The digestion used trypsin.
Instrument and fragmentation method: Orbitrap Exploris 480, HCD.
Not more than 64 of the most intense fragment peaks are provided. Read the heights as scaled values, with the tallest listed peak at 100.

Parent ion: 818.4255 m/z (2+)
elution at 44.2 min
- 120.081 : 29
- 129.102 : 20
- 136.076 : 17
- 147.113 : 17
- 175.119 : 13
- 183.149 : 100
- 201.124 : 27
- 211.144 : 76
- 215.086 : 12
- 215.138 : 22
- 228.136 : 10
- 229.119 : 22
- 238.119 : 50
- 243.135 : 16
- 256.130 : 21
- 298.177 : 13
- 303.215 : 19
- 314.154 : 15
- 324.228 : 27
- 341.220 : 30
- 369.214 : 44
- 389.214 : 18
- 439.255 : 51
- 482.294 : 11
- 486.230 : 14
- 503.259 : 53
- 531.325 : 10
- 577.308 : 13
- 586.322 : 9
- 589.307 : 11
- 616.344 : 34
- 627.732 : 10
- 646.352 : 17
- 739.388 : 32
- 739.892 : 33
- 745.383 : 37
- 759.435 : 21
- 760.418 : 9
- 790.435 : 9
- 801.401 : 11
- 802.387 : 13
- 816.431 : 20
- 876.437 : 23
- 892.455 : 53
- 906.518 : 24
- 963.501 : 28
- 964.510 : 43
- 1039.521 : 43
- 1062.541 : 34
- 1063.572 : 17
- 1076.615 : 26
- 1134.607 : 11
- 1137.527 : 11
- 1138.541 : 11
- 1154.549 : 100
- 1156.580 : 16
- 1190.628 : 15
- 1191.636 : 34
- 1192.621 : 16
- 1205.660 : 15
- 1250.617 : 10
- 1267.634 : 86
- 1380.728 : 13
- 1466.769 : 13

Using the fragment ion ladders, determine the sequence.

The neutral mass of the precursor (m/z 818.4255, 2+) is 1634.836 Da.

y ladder as read from the C-terminus, with water plus a proton (19.018) as the base:
y1 147.113: +128.095 = K
y3 389.214: +242.101 = a gap that could be N + Q
y4 503.259: +114.045 = N
y5 616.344: +113.085 = L/I
y6 745.383: +129.039 = E
y7 892.455: +147.072 = F
y8 1039.521: +147.066 = F
y9 1154.549: +115.028 = D
y10 1267.634: +113.085 = L/I
y11 1380.728: +113.094 = L/I
The whole peptide (MH+) lies 255.12 above the last y ion, matching a gap of unknown composition

b ions read from the N-terminal end; the starting point is a proton (1.007):
b? 256.130: +255.123 = a gap of unknown composition
b? 369.214: +113.084 = L/I
b? 482.294: +113.080 = L/I

These steps get as far as (255.123 Da)LLDFFELN(242.101 Da)K, leaving the gaps open. L is written for L/I.

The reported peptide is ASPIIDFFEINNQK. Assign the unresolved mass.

ASP accounts for the 255.123 gap (calc. 255.122).
NQ accounts for the 242.101 gap (calc. 242.102).
Calculated mass 1634.830 Da; observed 1634.836 Da.

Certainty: confident
Peak labels:
mz,ion
147.113,y1
389.214,y3
503.259,y4
616.344,y5
745.383,y6
892.455,y7
1039.521,y8
1154.549,y9
1267.634,y10
1380.728,y11
739.388,y12^2+
256.130,b3
369.214,b4
482.294,b5
129.102,y1-18
486.230,y4-17
1137.527,y9-17
1250.617,y10-17
238.119,b3-18
228.136,a3
341.220,a4
183.149,internal PI-28
201.124,internal ID-28
211.144,internal PI
215.138,internal EI-28
229.119,internal ID
243.135,internal EI
298.177,internal SPI
324.228,internal PII
439.255,internal PIID
586.322,internal PIIDF
120.081,immonium F
739.892,y12^2+ isotope
1138.541,y9-17 isotope
Likely interfering peptide: MTVIGAVFGAVGTAGQR (2+), giving y1 175.119, y6 589.307, y9 816.431, y10 963.501, y13 1190.628